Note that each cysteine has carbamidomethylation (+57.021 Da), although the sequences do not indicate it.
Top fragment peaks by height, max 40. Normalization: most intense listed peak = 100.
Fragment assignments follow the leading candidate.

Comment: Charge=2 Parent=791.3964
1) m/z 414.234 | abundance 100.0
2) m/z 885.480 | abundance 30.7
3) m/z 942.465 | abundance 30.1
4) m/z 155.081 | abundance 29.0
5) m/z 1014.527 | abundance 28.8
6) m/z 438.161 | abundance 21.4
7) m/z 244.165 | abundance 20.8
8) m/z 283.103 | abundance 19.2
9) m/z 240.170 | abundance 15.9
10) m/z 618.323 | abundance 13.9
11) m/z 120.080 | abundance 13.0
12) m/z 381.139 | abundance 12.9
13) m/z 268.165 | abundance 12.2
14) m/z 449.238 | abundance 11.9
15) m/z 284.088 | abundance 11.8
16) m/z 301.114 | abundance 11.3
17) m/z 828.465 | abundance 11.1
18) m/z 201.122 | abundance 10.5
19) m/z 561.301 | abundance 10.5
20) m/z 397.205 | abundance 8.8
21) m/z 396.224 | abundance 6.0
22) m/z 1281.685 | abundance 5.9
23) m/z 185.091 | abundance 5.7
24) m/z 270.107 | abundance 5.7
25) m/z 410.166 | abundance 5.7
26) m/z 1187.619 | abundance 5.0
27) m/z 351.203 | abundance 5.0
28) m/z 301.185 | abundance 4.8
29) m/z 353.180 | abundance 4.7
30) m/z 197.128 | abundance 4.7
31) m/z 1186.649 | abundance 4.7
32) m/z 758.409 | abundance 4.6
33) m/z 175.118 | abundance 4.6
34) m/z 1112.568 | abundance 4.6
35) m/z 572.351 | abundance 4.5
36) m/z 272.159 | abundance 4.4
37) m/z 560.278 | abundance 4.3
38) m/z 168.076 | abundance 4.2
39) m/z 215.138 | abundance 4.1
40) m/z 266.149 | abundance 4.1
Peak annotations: 244.17: y2, 301.19: y3, 414.23: y4, 561.30: y5, 618.32: y6, 828.47: y8, 885.48: y9, 1014.53: y10, 1281.69: y13, 301.11: b3, 396.22: y4-H2O, 397.21: y4-NH3, 168.08: b2-H2O, 283.10: b3-H2O, 284.09: b3-NH3, 381.14: b4-NH3, 438.16: b5-NH3, 155.08: PG internal, 268.17: PGI internal, 270.11: GDP internal, 120.08: imm(F)
Assignment: QGDPGIEGPIGFP[+15.9949]GPK, probability 0.90
Modified residues: oxidation on P13; Chemical formula: C71H108N18O23; Theoretical neutral mass: 1580.7835 Da; Intensity explained: 73%; Backbone bonds with an ion: 9 of 15; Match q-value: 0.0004; Species: Homo sapiens; Residues the ladder does not order: Q1-D3, P4-I6, P9-I10, P15-K16

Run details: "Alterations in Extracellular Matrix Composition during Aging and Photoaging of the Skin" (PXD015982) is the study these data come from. Sample source (organism): Homo sapiens. Conditions of this sample: material: skin, forearm (sun-exposed). Protein digestion was performed with trypsin. What were the spectra measured on? LTQ Orbitrap Velos.